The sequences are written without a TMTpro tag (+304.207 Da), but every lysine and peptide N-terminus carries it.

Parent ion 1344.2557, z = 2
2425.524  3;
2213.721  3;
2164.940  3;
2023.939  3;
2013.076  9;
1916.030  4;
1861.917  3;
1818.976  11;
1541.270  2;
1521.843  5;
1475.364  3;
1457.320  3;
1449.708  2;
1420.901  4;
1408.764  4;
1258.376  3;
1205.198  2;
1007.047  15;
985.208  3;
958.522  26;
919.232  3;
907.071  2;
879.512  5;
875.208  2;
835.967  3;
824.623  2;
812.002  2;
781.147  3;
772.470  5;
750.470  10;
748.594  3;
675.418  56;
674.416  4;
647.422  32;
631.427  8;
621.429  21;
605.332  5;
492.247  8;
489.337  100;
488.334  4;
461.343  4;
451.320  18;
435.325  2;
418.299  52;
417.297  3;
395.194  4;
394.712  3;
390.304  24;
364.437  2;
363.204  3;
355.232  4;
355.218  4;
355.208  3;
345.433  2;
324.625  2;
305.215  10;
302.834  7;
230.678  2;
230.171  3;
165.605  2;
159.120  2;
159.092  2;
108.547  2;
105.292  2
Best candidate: IAWPPPAELGGSGSALEEGIK (confidence 99%)
Mods: only the fixed ones
Theoretical neutral mass: 2686.4827 Da
Error: +5.3 ppm
Explained intensity: 79%
Cleavages seen: 11 of 20
Protein match: LIM domain and actin-binding protein 1 (Lima1, Q9ERG0)
Protein positions: 528-548
Ions assigned:
Imm-W: 159.092
whole tag: 305.215
int(PPPA): 363.204
a1: 390.304
int(PPAE): 395.194
b1: 418.299
y1: 451.320
a2: 461.343
b2: 489.337
int(PPPAE): 492.247
int(PPPAEL): 605.332
y3: 621.429
a3: 647.422
b3: 675.418
y4: 750.470
b4: 772.470
y5: 879.512
y17^2: 958.522
y18^2: 1007.047
y12: 1408.764
y13: 1521.843
y16: 1818.976
y17: 1916.030
y18: 2013.076

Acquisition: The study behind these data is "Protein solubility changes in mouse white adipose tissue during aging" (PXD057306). Species: Mus musculus. Experimental condition: run type: fraction series; material: white adipose tissue; fraction: basic pH reverse phase fraction 40. Protease used: trypsin. Fragmentation by HCD; spectra measured on Q Exactive HF.